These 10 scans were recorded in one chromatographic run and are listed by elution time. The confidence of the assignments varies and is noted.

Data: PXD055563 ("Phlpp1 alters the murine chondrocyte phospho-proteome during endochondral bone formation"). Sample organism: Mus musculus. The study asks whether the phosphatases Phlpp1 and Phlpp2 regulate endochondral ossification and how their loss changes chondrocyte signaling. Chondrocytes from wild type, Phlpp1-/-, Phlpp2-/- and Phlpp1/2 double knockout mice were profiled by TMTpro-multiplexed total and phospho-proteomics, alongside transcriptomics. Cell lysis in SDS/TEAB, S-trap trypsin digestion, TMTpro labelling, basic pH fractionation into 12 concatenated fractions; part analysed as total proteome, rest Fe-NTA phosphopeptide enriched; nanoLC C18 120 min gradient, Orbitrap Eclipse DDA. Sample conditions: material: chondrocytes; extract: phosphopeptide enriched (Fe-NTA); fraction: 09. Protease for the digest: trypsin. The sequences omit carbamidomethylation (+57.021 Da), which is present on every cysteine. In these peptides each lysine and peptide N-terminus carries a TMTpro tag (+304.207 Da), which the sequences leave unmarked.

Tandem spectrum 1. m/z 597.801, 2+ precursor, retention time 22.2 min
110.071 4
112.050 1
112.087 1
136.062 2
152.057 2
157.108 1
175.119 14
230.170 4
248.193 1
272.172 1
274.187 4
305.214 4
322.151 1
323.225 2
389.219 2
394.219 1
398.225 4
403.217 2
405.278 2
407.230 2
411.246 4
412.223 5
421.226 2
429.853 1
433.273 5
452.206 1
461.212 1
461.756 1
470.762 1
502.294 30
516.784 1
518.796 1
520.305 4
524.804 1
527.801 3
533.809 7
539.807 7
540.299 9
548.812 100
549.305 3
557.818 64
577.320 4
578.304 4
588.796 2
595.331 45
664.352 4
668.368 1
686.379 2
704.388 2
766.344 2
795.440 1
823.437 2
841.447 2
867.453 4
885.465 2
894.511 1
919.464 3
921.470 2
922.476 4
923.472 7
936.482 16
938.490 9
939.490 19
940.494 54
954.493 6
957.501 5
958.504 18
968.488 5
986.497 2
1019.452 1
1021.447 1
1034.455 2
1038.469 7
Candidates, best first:
- QS(ph)PSHVR - confident
Molecular formula: C41[13C]7H81N14[15N]2O17P | Share of listed intensity explained: 45% | Bond coverage: 5 of 6
Fragment annotation: immonium H (110.07) | immonium R-NH3 (112.09) | y(1)-H2O (157.11) | y(1) (175.12) | y(2) (274.19) | tag ion (305.21) | internal-PSH (322.15) | y(3)-NH3 (394.22) | a(1) (405.28) | y(3) (411.25) | b(5)-H3PO4^2 (412.22) | b(1) (433.27) | b(5)-H2O^2 (452.21) | b(5)^2 (461.21) | b(6)-H3PO4^2 (461.76) | b(2)-H3PO4 (502.29) | parent-H3PO4^2 (548.81) | y(5)-H2O (577.32) | y(5)-NH3 (578.30) | parent-H2O^2 (588.80) | y(5) (595.33) | y(6)-H3PO4 (664.35) | b(4)-H3PO4 (686.38) | b(4)-H2O (766.34) | b(5)-H3PO4 (823.44)

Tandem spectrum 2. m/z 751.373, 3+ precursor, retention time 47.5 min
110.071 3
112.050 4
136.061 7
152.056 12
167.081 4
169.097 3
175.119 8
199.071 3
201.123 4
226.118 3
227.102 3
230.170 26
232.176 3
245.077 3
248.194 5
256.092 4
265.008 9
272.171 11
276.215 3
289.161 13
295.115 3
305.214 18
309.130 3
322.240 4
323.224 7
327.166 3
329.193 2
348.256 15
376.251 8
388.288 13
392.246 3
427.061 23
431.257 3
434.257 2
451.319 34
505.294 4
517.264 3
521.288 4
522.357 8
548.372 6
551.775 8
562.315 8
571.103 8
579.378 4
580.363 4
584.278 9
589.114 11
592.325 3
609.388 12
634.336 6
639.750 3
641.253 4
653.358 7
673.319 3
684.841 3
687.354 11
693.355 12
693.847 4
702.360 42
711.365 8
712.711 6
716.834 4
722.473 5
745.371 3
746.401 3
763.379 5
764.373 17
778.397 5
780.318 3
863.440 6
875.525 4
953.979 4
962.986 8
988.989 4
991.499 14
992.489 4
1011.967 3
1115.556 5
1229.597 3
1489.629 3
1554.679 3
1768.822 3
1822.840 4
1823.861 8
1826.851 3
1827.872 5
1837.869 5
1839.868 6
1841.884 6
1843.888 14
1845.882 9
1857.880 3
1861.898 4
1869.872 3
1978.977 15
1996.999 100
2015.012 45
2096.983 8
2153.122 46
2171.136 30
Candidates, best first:
- AEEENRS(ph)ENSLSAK - probable
Molecular formula: C77[13C]14H153N22[15N]4O37P | Share of listed intensity explained: 15% | Bond coverage: 9 of 13
Fragment annotation: tag ion (305.21) | a(1) (348.26) | b(1) (376.25) | y(1) (451.32) | b(2) (505.29) | b(6)^2 (517.26) | y(2) (522.36) | b(7)-H3PO4^2 (551.78) | y(3) (609.39) | b(3) (634.34) | b(9)-H3PO4^2 (673.32) | b(10)-H3PO4^2 (716.83) | y(4) (722.47) | y(10)^2 (745.37) | b(4) (763.38)

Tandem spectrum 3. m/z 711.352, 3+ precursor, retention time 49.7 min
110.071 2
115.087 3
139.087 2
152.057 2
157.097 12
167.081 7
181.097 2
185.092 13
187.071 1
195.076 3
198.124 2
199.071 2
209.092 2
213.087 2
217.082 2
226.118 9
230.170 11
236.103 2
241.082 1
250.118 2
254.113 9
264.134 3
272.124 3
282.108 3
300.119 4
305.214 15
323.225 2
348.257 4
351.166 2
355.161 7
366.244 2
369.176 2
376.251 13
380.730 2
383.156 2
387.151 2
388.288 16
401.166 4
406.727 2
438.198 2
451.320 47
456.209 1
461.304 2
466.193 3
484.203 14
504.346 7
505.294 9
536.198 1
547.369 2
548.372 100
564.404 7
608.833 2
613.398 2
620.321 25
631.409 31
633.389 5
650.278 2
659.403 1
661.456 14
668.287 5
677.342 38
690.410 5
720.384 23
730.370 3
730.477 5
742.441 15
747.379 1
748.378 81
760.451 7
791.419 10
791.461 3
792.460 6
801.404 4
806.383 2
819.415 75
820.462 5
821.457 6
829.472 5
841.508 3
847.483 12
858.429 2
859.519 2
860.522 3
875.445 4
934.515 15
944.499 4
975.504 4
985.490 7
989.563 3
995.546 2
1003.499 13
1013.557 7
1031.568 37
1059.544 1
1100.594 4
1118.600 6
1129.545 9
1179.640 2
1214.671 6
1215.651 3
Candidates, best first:
- AEDGAAPSPSSET(ph)PK - confident
Molecular formula: C75[13C]14H145N18[15N]4O35P | Share of listed intensity explained: 72% | Bond coverage: 10 of 14
Fragment annotation: internal-PS-CO (157.10) | internal-PS-H2O (167.08) | internal-PS (185.09) | internal-SE-H2O (199.07) | internal-SE (217.08) | internal-SPS-H2O (254.11) | internal-SPS (272.12) | tag ion (305.21) | a(1) (348.26) | internal-PSPS (369.18) | b(1) (376.25) | y(4)-H3PO4^2 (380.73) | internal-PSSE (401.17) | y(1) (451.32) | internal-PSPSS (456.21) | b(2) (505.29) | y(2) (548.37) | b(3) (620.32) | y(3)-H3PO4 (631.41) | b(4) (677.34) | a(5) (720.38) | b(5)-H2O (730.37) | b(5) (748.38) | y(4)-H3PO4 (760.45) | a(6) (791.42) | b(6)-H2O (801.40) | b(6) (819.42) | y(5)-H3PO4 (847.48) | y(4) (858.43) | y(6)-H3PO4 (934.52) | a(8) (975.50) | b(8)-H2O (985.49) | b(8) (1003.50) | y(7)-H3PO4 (1031.57) | y(8)-H3PO4 (1118.60) | y(7) (1129.55) | y(9)-H3PO4 (1215.65)

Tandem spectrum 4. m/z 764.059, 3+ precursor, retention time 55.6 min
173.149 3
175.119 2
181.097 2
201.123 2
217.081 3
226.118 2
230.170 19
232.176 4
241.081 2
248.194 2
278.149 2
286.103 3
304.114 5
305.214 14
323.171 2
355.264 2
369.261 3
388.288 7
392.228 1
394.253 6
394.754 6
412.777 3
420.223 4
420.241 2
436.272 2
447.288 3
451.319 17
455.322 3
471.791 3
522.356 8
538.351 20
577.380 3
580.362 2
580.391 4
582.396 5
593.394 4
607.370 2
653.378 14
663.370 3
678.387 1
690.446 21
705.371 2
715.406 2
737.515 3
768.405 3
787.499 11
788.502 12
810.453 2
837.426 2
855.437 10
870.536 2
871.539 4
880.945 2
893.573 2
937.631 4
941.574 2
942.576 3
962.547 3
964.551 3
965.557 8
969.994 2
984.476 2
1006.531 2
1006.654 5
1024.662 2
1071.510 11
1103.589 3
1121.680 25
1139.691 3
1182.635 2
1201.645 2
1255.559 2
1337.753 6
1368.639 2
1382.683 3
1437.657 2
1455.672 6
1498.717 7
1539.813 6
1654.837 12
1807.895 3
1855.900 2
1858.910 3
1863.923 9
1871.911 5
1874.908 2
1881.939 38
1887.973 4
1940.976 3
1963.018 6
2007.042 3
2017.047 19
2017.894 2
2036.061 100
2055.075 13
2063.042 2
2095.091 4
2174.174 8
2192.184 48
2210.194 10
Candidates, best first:
- KSLSDS(ph)ESDDSK - likely
- KSLS(ph)DSESDDSK - unlikely
The peaks do not settle the modification site.
Fragment annotation (best match): tag ion (305.21) | b(1)^2 (369.26) | b(2)^2 (412.78) | y(1) (451.32) | y(2) (538.35) | y(3) (653.38) | b(1) (737.52) | y(4) (768.41) | y(5)-H2O (837.43) | y(5) (855.44) | b(3) (937.63) | y(6) (984.48) | b(4)-H2O (1006.65) | b(4) (1024.66) | b(5)-H2O (1121.68) | b(5) (1139.69) | y(9)-H3PO4 (1255.56) | b(7)-H3PO4 (1337.75) | y(10)-H3PO4 (1368.64) | y(11)-H3PO4 (1455.67) | b(9)-H3PO4 (1539.81) | b(10)-H3PO4 (1654.84)

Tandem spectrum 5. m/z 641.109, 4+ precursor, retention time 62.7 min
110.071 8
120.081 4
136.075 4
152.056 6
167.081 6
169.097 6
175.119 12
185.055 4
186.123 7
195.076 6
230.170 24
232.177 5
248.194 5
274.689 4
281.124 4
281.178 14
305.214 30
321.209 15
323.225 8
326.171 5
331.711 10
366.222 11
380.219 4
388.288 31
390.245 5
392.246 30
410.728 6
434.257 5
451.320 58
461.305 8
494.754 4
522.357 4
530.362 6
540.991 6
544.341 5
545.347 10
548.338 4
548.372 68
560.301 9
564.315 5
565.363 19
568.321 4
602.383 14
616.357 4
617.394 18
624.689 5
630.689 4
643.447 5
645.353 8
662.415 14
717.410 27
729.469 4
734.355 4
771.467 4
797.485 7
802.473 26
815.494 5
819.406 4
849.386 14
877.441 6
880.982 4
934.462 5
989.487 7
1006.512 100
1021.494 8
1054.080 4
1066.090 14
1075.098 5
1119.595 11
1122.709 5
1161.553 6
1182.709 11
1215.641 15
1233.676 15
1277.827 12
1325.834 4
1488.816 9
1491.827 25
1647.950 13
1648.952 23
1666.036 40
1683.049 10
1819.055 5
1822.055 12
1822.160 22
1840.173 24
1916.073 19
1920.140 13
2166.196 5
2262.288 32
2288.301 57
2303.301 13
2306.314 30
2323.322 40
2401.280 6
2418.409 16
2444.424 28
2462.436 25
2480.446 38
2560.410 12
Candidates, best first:
- ERTEADLPKPTS(ph)PK - probable
Molecular formula: C91[13C]21H189N22[15N]6O36P | Share of listed intensity explained: 28% | Bond coverage: 8 of 13
Fragment annotation: y(2)^2 (274.69) | tag ion (305.21) | internal-DLP (326.17) | b(4)^2 (410.73) | b(1) (434.26) | y(1) (451.32) | b(6)-H2O^2 (494.75) | y(2)-H2O (530.36) | y(2) (548.37) | b(7)^2 (560.30) | b(11)^3 (616.36) | y(3)-H3PO4 (617.39) | internal-LPK (643.45) | y(8)-H3PO4^2 (729.47) | y(5)-H3PO4 (815.49) | b(6)-NH3 (989.49) | b(6) (1006.51) | b(7) (1119.60) | b(9) (1648.95) | b(12)-H3PO4 (1916.07)

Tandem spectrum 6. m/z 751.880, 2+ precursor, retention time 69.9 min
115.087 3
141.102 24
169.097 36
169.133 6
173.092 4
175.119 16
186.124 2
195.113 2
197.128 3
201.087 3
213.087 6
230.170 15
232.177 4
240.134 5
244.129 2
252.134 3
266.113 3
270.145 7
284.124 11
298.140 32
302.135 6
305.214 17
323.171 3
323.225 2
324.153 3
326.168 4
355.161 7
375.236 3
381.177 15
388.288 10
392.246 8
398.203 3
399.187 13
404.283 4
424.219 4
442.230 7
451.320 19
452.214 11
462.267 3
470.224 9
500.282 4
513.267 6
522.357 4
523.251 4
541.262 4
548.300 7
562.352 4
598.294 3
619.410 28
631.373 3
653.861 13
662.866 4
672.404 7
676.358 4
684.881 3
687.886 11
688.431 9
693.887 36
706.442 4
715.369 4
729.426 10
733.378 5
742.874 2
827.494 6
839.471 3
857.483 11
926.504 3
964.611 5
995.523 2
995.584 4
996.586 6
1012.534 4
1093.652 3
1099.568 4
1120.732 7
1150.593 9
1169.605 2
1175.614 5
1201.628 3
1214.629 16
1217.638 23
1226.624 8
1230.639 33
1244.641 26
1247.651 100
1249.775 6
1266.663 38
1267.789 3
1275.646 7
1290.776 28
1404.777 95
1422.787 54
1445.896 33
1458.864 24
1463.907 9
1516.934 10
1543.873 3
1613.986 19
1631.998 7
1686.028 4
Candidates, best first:
- SSS(ph)QGPLSSIR - likely
- SS(ph)SQGPLSSIR - unlikely
The peaks do not settle the modification site.
Fragment annotation (best match): y(1) (175.12) | tag ion (305.21) | y(3) (375.24) | b(1) (392.25) | y(4) (462.27) | b(3)-H3PO4 (548.30) | y(6) (672.40) | b(4)-H3PO4 (676.36) | y(7) (729.43) | b(5)-H3PO4 (733.38) | parent-H2O^2 (742.87) | y(8)-H2O (839.47) | y(8) (857.48) | y(9)-H3PO4 (926.50)

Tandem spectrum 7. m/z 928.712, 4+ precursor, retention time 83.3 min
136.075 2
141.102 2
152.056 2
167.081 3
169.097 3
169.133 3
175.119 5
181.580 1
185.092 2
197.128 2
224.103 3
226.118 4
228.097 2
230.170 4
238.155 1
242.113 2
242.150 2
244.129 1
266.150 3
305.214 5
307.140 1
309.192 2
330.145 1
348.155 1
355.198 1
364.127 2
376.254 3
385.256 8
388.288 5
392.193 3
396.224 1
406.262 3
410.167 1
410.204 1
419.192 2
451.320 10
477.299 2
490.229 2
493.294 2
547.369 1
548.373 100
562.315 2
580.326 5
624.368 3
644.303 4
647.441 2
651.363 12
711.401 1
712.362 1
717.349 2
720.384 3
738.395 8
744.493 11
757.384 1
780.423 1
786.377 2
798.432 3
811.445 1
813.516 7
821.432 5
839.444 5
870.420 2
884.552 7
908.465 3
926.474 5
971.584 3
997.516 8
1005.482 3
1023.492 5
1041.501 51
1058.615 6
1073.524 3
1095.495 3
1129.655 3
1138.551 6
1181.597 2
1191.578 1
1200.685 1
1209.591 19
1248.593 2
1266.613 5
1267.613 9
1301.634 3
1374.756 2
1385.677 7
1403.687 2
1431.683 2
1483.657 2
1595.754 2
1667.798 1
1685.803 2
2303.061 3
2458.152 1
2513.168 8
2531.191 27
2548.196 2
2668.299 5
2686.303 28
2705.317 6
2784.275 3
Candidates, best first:
- TSSASTSDPAGPSYAAATLQASSAASSAS(ph)PVPK - confident
Molecular formula: C142[13C]14H254N37[15N]4O60P | Share of listed intensity explained: 64% | Bond coverage: 15 of 32
Fragment annotation: immonium Y (136.08) | internal-PA-CO (141.10) | internal-PS-H2O (167.08) | internal-PA (169.10) | internal-PV-CO (169.13) | internal-PS (185.09) | internal-PV (197.13) | internal-GPS-H2O (224.10) | internal-PAG (226.12) | internal-GPS (242.11) | internal-LQ (242.15) | internal-AAT (244.13) | tag ion (305.21) | internal-PSY-H2O (330.15) | internal-PSY (348.16) | internal-S(ph)PV (364.13) | b(1) (406.26) | internal-PAGPS (410.20) | internal-PSYA (419.19) | y(1) (451.32) | internal-PSYAA (490.23) | b(2) (493.29) | y(2) (548.37) | b(3)-H2O (562.32) | b(3) (580.33) | y(3) (647.44) | b(4) (651.36) | b(5)-H2O (720.38) | b(5) (738.40) | y(4) (744.49) | a(6) (811.45) | y(5)-H3PO4 (813.52) | b(6)-H2O (821.43) | b(6) (839.44) | y(6)-H3PO4 (884.55) | b(7)-H2O (908.47) | b(7) (926.47) | y(7)-H3PO4 (971.58) | b(8)-H2O (1023.49) | b(8) (1041.50) | y(8)-H3PO4 (1058.62) | y(9)-H3PO4 (1129.66) | b(9) (1138.55) | a(10) (1181.60) | b(10)-H2O (1191.58) | y(10)-H3PO4 (1200.69) | b(10) (1209.59) | b(11)-H2O (1248.59) | b(11) (1266.61) | y(12)-H3PO4 (1374.76) | b(14)-H2O (1595.75)

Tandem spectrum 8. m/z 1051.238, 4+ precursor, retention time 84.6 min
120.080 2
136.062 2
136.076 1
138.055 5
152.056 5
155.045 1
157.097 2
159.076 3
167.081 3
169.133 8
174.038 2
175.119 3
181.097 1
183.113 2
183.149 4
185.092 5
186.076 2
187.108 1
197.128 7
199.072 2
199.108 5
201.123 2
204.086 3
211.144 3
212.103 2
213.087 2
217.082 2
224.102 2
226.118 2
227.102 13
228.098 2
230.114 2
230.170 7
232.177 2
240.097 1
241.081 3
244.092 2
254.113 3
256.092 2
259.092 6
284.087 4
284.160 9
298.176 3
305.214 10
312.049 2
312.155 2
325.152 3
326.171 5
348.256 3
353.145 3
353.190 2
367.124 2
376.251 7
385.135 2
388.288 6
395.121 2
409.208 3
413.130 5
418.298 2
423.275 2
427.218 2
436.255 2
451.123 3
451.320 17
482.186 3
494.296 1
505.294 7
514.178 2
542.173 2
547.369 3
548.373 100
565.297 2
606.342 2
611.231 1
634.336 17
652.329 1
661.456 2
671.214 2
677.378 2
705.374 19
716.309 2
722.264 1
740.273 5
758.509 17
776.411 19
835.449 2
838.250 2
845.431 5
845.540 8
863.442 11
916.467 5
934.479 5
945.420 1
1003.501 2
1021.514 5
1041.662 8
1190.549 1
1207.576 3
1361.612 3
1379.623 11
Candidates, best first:
- AEEAASASADGDPSGEEEEPEVTSS(ph)DTGAPVSPLPK - unlikely
- AEEAASASADGDPSGEEEEPEVTS(ph)SDTGAPVSPLPK - unlikely
- AEEAASASADGDPS(ph)GEEEEPEVTSSDTGAPVSPLPK - unlikely
- AEEAASASADGDPSGEEEEPEVT(ph)SSDTGAPVSPLPK - unlikely
The peaks do not settle the modification site.
Fragment annotation (best match): internal-PS-CO (157.10) | internal-AS (159.08) | internal-PS-H2O (167.08) | internal-PV-CO (169.13) | internal-VT-H2O (183.11) | internal-PL-CO (183.15) | internal-PS (185.09) | internal-VS (187.11) | internal-PV (197.13) | internal-DT-H2O (199.07) | internal-EP-CO (199.11) | internal-VT (201.12) | internal-PL (211.14) | internal-AAS-H2O (212.10) | internal-DP (213.09) | internal-DT (217.08) | internal-GAP (226.12) | internal-EP (227.10) | internal-AAS (230.11) | internal-EE-H2O (241.08) | internal-ADG (244.09) | internal-EE (259.09) | internal-PVS (284.16) | internal-SPL (298.18) | tag ion (305.21) | internal-PEV (326.17) | a(1) (348.26) | b(1) (376.25) | internal-DGDP (385.14) | y(5)^2 (423.28) | internal-PEVT (427.22) | y(1) (451.32) | internal-PVSPL (494.30) | b(2) (505.29) | y(2) (548.37) | a(3) (606.34) | b(3) (634.34) | y(3) (661.46) | a(4) (677.38) | b(4) (705.37) | y(4) (758.51) | b(5) (776.41) | a(6) (835.45) | b(6)-H2O (845.43) | y(5) (845.54) | b(6) (863.44) | b(7)-H2O (916.47) | b(7) (934.48) | b(8)-H2O (1003.50) | b(8) (1021.51) | y(7) (1041.66) | b(10) (1207.58) | b(12)-H2O (1361.61) | b(12) (1379.62)

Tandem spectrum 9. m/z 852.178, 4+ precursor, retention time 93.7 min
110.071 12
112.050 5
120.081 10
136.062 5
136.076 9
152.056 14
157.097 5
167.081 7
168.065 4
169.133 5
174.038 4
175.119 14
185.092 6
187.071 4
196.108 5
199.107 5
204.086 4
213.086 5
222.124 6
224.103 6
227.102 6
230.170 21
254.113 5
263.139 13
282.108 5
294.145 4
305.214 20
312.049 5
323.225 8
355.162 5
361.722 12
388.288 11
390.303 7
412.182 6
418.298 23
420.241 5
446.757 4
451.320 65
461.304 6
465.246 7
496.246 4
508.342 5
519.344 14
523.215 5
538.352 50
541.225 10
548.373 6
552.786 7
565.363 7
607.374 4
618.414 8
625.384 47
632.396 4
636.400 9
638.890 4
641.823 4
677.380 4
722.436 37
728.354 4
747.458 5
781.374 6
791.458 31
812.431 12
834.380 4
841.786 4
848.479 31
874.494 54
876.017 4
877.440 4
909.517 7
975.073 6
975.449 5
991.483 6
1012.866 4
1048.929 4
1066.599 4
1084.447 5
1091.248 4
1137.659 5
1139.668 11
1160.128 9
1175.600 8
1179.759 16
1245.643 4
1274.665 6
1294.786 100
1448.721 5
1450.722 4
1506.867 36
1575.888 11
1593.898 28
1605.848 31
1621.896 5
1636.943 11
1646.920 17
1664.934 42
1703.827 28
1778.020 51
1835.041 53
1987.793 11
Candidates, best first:
- ITVEKDPDSALGIS(ph)DGETS(ph)PSSK - probable
Molecular formula: C121[13C]21H238N28[15N]6O56P2 | Share of listed intensity explained: 57% | Bond coverage: 15 of 22
Fragment annotation: internal-PS-CO (157.10) | internal-PS-H2O (167.08) | internal-PS (185.09) | internal-GE (187.07) | internal-DP (213.09) | tag ion (305.21) | y(4)^2 (361.72) | a(1) (390.30) | b(1) (418.30) | y(6)-H3PO4^2 (446.76) | y(1) (451.32) | b(2) (519.34) | y(2) (538.35) | y(3)-H2O (607.37) | b(3) (618.41) | y(3) (625.38) | b(6)-H2O^2 (638.89) | internal-EKD (677.38) | y(4) (722.44) | b(4) (747.46) | y(5)-H3PO4 (791.46) | b(12)-NH3^2 (909.52) | b(15)-H3PO4^2 (1066.60) | b(5) (1179.76) | b(6) (1294.79) | b(8) (1506.87) | b(9)-H2O (1575.89) | b(9) (1593.90) | a(10) (1636.94) | b(10)-H2O (1646.92) | b(10) (1664.93) | b(11) (1778.02) | b(12) (1835.04)

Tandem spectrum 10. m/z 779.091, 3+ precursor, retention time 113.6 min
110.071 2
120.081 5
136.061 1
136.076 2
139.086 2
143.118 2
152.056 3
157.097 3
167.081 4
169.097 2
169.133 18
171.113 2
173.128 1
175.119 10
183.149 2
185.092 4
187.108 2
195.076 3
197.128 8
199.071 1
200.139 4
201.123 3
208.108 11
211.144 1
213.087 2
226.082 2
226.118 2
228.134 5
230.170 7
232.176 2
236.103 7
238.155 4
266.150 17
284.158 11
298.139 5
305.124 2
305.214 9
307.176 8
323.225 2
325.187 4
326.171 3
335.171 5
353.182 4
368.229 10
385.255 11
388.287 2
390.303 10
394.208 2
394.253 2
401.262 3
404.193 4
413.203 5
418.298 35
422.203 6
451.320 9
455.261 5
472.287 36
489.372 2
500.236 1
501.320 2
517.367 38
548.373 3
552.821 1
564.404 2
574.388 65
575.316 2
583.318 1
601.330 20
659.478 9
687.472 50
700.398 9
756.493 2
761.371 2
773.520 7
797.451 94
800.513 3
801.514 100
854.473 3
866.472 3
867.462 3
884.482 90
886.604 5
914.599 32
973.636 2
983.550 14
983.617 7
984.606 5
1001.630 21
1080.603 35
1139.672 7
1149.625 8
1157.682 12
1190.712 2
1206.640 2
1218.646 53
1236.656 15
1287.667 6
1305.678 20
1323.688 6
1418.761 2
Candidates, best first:
- LVGLNLSSS(ph)PVSPVESPLR - confident
Molecular formula: C94[13C]7H173N24[15N]2O34P | Share of listed intensity explained: 79% | Bond coverage: 16 of 18
Fragment annotation: internal-GL-CO (143.12) | internal-VG (157.10) | internal-SP-H2O (167.08) | internal-VS-H2O (169.10) | internal-PV-CO (169.13) | internal-GL (171.11) | internal-LS-CO (173.13) | y(1) (175.12) | internal-PL-CO (183.15) | internal-SP (185.09) | internal-VS (187.11) | internal-PV (197.13) | internal-LS (201.12) | internal-PL (211.14) | y(4)-NH3^2 (228.13) | internal-PVS-H2O (266.15) | internal-PVS (284.16) | tag ion (305.21) | internal-PVE (326.17) | y(3)-NH3 (368.23) | y(3) (385.26) | a(1) (390.30) | internal-SPVE (413.20) | b(1) (418.30) | y(4)-NH3 (455.26) | y(4) (472.29) | a(2) (489.37) | b(2) (517.37) | b(3) (574.39) | y(11)-H3PO4^2 (575.32) | y(5)-H2O (583.32) | y(5) (601.33) | a(4) (659.48) | b(4) (687.47) | y(6) (700.40) | a(5) (773.52) | y(7) (797.45) | b(5) (801.51) | y(8)-H2O (866.47) | y(8)-NH3 (867.46) | y(8) (884.48) | a(6) (886.60) | b(6) (914.60) | a(7) (973.64) | y(9) (983.55) | b(7)-H2O (983.62) | b(7)-NH3 (984.61) | b(7) (1001.63) | y(10) (1080.60) | y(11)-H3PO4 (1149.63) | b(9)-H3PO4 (1157.68) | y(12)-H3PO4 (1236.66) | y(13)-H3PO4 (1323.69)